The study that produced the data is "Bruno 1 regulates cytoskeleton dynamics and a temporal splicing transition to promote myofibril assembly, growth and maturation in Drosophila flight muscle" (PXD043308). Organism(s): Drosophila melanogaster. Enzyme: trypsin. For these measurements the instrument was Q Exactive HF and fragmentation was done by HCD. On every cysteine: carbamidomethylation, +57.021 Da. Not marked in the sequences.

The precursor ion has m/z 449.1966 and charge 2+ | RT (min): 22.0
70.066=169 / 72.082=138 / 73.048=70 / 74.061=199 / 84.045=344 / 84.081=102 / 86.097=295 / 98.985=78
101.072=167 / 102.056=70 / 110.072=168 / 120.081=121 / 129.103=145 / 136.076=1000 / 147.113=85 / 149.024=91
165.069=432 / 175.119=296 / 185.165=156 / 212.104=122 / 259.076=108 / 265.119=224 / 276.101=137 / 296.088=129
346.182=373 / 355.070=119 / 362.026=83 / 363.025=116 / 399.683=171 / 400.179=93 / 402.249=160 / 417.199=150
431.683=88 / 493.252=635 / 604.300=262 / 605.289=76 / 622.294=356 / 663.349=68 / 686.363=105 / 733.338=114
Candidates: {"M[Oxidation]QEFGNR": "99%"}
Modified residues: oxidation on M1; Molecular formula: C36H56N12O13S; Precursor mass error: -2.7 ppm; Explained intensity: 37%; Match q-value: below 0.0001; Protein's organism: Drosophila melanogaster
Peak labels:
y1 +R	175.12
y3 +GN	346.18
y4 +F	493.25
y5 +E	622.29
b2 +M[Oxidation]Q	276.10
b2-CH4SO	212.10
b2-NH3	259.08
precursor-CH4SO^2	417.20
imm. E-H2O	84.05
imm. Q	101.07
imm. E	102.06
imm. F	120.08